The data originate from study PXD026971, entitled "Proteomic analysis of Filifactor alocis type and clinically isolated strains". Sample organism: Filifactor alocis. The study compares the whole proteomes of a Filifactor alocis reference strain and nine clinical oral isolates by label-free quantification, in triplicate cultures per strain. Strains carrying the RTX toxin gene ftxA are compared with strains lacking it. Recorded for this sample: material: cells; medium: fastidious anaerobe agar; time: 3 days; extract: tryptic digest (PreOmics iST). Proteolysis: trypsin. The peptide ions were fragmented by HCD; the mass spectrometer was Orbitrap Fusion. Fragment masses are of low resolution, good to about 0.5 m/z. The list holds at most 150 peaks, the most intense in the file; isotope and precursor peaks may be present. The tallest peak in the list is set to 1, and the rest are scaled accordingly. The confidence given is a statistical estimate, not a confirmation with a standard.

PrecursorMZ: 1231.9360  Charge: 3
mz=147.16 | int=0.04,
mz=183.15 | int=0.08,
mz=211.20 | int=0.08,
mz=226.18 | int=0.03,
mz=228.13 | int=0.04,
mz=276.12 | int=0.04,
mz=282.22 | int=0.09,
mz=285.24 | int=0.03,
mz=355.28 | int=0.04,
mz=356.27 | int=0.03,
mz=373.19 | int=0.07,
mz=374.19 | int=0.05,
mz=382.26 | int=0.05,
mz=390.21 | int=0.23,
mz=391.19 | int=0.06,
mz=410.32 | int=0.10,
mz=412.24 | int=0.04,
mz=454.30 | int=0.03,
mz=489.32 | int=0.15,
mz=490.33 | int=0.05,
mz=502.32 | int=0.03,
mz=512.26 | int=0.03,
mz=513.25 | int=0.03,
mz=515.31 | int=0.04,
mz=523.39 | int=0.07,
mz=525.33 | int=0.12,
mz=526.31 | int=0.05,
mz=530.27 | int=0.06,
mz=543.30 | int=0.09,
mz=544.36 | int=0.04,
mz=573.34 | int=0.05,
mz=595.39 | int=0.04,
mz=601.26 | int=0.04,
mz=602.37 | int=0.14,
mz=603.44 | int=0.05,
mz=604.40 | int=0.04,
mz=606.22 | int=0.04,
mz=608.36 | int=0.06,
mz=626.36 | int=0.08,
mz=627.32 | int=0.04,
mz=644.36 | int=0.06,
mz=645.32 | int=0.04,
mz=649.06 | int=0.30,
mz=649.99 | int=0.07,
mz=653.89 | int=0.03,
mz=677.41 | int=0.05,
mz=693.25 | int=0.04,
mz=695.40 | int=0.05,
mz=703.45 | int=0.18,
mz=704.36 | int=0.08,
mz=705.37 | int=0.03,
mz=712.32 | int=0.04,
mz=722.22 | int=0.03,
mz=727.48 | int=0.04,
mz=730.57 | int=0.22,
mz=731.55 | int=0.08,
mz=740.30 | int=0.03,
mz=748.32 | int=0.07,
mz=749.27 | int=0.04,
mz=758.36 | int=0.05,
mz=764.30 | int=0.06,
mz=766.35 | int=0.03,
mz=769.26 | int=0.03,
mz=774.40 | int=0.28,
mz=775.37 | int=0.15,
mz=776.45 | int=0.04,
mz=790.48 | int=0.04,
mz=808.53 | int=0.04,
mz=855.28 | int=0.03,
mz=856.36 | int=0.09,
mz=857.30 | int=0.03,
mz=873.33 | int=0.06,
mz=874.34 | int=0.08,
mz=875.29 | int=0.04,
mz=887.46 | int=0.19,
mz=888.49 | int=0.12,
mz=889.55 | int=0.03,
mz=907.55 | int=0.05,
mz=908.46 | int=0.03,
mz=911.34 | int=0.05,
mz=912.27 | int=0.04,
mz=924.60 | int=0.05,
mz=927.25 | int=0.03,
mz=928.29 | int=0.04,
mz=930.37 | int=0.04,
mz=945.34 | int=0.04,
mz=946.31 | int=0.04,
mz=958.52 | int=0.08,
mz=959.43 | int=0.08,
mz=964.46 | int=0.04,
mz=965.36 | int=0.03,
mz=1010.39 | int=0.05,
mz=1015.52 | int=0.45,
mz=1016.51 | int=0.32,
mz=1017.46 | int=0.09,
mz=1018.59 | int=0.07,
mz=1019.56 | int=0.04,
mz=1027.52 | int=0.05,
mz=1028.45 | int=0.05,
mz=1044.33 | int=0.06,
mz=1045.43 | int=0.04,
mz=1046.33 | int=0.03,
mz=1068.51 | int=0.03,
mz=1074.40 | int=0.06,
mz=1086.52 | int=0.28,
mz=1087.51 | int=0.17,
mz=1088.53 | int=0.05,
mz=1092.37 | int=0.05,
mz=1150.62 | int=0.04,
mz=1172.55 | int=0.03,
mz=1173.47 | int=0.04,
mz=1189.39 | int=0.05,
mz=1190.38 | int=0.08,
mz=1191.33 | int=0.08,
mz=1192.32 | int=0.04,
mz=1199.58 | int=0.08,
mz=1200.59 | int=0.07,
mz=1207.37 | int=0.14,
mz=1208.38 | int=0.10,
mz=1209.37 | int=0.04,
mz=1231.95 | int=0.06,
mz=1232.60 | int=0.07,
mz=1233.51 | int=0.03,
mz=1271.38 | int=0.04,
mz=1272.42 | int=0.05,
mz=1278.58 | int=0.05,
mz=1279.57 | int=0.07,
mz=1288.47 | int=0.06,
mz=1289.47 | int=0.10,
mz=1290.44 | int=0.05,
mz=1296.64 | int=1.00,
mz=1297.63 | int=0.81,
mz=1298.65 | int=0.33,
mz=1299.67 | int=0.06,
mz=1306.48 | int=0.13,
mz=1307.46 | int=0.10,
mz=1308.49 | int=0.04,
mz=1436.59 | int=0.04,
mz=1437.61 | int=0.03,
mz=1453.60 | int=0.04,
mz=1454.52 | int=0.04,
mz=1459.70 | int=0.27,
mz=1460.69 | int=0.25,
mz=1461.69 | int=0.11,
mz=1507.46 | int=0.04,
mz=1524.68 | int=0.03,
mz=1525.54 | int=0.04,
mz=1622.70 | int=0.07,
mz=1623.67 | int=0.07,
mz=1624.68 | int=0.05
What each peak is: 147.16 y(1); 276.12 y(2); 390.21 y(3); 489.32 y(4); 602.37 y(5); 703.45 y(6); 774.40 y(7); 887.46 y(8); 958.52 y(9); 1015.52 y(10); 1086.52 y(11); 1296.64 y(13); 649.06 y(13)++; 1459.70 y(14); 730.57 y(14)++; 543.30 b(6); 644.36 b(7); 758.36 b(8); 873.33 b(9); 930.37 b(10); 1044.33 b(11); 1207.37 b(12); 1306.48 b(13); 1453.60 b(14); 1524.68 b(15); 525.33 b(6)-H2O; 856.36 b(9)-NH3; 1289.47 b(13)-NH3; 1190.38 b(12)-NH3 or b(24)-H2O++; 391.19 y(3) iso1; 490.33 y(4) iso1; 526.31 b(6)-H2O iso1; 544.36 b(6) iso1; 603.44 y(5) iso1; 704.36 y(6) iso1; 775.37 y(7) iso1; 857.30 b(9)-NH3 iso1; 888.49 y(8) iso1; 1016.51 y(10) iso1; 1045.43 b(11) iso1; 1087.51 y(11) iso1; 1208.38 b(12) iso1; 1290.44 b(13)-NH3 iso1; 1297.63 y(13) iso1; 1307.46 b(13) iso1; 1454.52 b(14) iso1
Shortlist:
  AATEGLTNDGNYVFASGGTSGTYYPLAGAIATLVNEK (secure, 99%)
Modifications: none | Chemical formula: C163H249N41O57 | Calculated mass: 3692.7846 Da | Precursor mass error: +0.4 ppm | Explained intensity: 56% | Bonds covered: 23 of 36 | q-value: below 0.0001 | Protein match: TRAP transporter solute receptor, TAXI family (HMPREF0389_00704, D6GPT1) | Protein's organism: Filifactor alocis | Order taken from the database: A1-L6, S16-Y23, P25-L26